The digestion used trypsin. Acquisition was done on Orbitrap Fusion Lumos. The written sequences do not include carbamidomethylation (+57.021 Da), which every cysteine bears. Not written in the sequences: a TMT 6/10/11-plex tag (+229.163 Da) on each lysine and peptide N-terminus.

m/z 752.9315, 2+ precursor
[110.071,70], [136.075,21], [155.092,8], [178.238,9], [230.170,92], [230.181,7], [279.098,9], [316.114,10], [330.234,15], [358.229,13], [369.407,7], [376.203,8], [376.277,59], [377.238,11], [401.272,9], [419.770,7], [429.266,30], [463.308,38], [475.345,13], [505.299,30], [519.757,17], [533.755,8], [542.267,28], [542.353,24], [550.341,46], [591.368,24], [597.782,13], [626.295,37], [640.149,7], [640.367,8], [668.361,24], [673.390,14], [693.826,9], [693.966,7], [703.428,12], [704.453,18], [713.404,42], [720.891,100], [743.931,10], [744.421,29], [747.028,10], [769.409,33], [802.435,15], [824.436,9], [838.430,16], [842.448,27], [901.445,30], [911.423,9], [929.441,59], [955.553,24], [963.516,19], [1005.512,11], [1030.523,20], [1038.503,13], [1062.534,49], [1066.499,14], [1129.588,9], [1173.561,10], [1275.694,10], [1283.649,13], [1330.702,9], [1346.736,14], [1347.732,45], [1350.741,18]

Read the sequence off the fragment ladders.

The precursor's neutral mass is 1503.848 Da, given m/z 752.9315 and charge 2+.

Starting from water plus a proton (19.018), the y series reads from the C-terminus:
y1 376.277: +357.259 = K(+229.16)
y2 475.345: +99.068 = V
y4 703.428: +228.083 = possibly M + P, or N + N
y6 963.516: +260.088 = possibly E + M
Step from the final y ion to the whole peptide (MH+): 541.34 = a gap of unknown composition

b ladder, starting at 1.007 for a proton, read from the N-terminus:
b 358.229: +357.222 = possibly Q, or A + G, after taking off the terminal +229.16
b 429.266: +71.037 = A
b 542.353: +113.087 = L/I
b 673.390: +131.037 = M
b 802.435: +129.045 = E
b 1030.523: +228.088 = possibly M + P, or N + N
b 1129.588: +99.065 = V
The whole peptide (MH+ - H2O) lies 357.26 above the last b ion, matching K(+229.16)

From these steps alone: (357.222 Da)ALME(228.088 Da)VK. Read L as L or I.

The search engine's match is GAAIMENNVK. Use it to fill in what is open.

Gap 357.222 -> [+229.1629]-GA (357.222)
Gap 228.088 -> NN (228.086)
Whole peptide: calculated 1503.848 Da, measured 1503.848.

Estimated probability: 0.99
Marked peaks: [(230.170, "intact tag"), (376.277, "y1"), (429.266, "b3"), (744.421, "p-17^2"), (542.353, "b4"), (1030.523, "b8"), (963.516, "y6"), (802.435, "b6"), (330.234, "a2"), (673.390, "b5"), (358.229, "b2"), (475.345, "y2"), (703.428, "y4"), (743.931, "p-18^2"), (401.272, "a3"), (1129.588, "b9")]